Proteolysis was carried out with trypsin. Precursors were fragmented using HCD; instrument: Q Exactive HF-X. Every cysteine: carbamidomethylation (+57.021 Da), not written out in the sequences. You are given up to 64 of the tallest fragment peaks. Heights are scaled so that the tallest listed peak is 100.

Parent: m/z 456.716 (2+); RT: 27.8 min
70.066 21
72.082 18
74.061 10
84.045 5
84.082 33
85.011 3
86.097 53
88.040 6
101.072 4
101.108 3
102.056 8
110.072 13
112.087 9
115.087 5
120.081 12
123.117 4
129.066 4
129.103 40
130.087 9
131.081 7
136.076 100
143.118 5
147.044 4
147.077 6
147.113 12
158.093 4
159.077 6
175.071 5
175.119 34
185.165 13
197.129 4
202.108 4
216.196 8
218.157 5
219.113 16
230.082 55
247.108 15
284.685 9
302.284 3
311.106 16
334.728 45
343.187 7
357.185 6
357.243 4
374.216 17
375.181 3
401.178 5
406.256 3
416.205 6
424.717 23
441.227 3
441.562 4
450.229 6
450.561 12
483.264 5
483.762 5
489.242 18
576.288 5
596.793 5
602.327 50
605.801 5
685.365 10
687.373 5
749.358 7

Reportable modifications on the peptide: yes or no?
Yes, it is modified: oxidation on M2.

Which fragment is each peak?
y(1) +R at 175.119, y(3) +QA at 374.216, y(4) +D at 489.242, y(5) +L at 602.327, y(6) +M(ox) at 749.358, y(6)^2+ at 375.181, b(2) +YM(ox) at 311.106, y(1)-NH3 at 158.093, y(3)-NH3 at 357.185, y(6)-CH4SO at 685.365, y(6)-CH4SO^2+ at 343.187, b(2)-CH4SO at 247.108, prec-CH4SO^2+ at 424.717, imm. Q-NH3 at 84.045, imm. L/I at 86.097, imm. D at 88.040, imm. Q at 101.072, imm. R-NH3 at 112.087, imm. Y at 136.076

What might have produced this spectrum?
YM(ox)LDQAR, 99%

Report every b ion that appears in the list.
b2.

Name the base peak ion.
The ion observed at m/z 136.076 is imm. Y. It represents the immonium ion of tyrosine.

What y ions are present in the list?
y1, y3, y4, y5 and y6.